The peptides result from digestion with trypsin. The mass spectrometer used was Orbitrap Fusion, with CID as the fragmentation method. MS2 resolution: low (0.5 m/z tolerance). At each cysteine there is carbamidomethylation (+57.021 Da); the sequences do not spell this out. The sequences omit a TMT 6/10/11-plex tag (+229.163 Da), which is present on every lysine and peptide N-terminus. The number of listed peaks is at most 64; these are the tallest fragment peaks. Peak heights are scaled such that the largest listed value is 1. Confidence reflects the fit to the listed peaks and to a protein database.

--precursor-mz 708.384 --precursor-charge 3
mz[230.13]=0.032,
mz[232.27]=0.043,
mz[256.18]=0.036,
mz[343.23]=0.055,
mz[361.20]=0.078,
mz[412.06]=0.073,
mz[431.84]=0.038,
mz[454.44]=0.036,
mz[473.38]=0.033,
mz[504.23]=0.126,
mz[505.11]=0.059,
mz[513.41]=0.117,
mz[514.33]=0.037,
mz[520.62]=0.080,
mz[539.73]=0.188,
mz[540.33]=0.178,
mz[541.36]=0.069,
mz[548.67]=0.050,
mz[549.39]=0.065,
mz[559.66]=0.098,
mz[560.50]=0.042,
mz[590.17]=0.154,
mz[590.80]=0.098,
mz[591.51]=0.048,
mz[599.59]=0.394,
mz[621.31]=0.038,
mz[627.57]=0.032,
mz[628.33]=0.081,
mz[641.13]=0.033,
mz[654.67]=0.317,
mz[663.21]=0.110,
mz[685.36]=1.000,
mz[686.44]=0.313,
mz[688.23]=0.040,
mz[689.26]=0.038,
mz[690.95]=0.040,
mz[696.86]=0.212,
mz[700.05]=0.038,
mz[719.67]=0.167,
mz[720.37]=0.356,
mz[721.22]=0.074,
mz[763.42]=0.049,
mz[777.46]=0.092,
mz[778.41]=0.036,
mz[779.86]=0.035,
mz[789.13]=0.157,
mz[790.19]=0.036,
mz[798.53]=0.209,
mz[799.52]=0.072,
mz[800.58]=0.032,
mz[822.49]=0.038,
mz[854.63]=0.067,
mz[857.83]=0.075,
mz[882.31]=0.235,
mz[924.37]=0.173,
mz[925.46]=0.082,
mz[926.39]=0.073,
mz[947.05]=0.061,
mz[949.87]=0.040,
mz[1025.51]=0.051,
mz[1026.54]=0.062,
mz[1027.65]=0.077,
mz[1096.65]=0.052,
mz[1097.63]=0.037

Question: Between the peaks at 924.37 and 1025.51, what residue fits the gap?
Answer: The gap equals 101.14 and corresponds to threonine (T), which has a residue mass of 101.05.

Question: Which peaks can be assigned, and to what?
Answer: y2 +GR (232.27), y3 +E (361.20), y6 +PNI (685.36), y7 +I (798.53), y9 +TQ (1027.65), b3 +YEV (621.31), b5 +VG (777.46), b6 +F (924.37), b7 +T (1025.51), b7++ (513.41), b8 +A (1096.65), b9++ +T (599.59), b10++ +Q (663.21), b11++ +I (719.67), b14++ +PNI (882.31), b2-H2O (504.23), b8-H2O++ (539.73), b10-H2O++ (654.67), y6 iso1 (686.44), b5 iso1 (778.41), y7 iso1 (799.52), b6 iso1 (925.46), b8 iso1 (1097.63)

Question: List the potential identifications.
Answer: YEVVGFTATQIPNIEGR - 99%

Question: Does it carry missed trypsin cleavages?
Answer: No missed cleavages.

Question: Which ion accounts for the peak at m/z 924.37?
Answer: m/z 924.37 represents b6, namely the first 6 residues (YEVVGF), charge 1+.